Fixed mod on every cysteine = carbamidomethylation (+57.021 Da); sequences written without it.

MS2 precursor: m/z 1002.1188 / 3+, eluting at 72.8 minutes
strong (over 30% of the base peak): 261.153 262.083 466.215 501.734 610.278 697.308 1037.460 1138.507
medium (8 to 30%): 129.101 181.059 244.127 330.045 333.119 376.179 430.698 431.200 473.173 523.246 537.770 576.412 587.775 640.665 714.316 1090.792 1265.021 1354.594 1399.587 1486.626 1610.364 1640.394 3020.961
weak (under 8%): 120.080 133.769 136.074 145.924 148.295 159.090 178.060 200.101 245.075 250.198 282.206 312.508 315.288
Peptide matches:
#1 NM[Oxidation]ATGGIAAGAAATSSGLSGGM[Oxidation]TPGWSSFDGGK (good, 90%)
Formula: C124H194N36O47S2 | Calculated mass: 3003.3339 Da | Mass error: +0.2 ppm | Share of listed intensity explained: 60% | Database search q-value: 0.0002 | Observed mass: 3003.335 Da | Order taken from the database: N1-M2, T4-L18, G20-M22, P24-W26, G31-K33
Peaks accounted for: 261.153 is y3, 376.179 is y4, 523.246 is y5, 610.278 is y6, 697.308 is y7, 1037.460 is y10, 1138.507 is y11, 1399.587 is y14, 1486.626 is y15, 262.083 is b2, 333.119 is b3, 129.101 is y1-H2O, 244.127 is y3-NH3, 473.173 is b5-H2O, 714.316 is b8-H2O, 200.101 is AAG internal, 120.080 is Imm-F, 159.090 is Imm-W

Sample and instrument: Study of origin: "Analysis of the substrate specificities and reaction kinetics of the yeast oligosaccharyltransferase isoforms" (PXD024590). This sample is of Saccharomyces cerevisiae origin. Sample details: strain: BY4742 derivative; material: purified oligosaccharyltransferase complex; genotype: OST3 complex only (ost6 deletion, OST3 overexpression, OST4-1D4 tag); extract: tryptic peptides, EndoH deglycosylated. Enzyme used for proteolysis: trypsin. Spectra were recorded on Q Exactive using HCD fragmentation.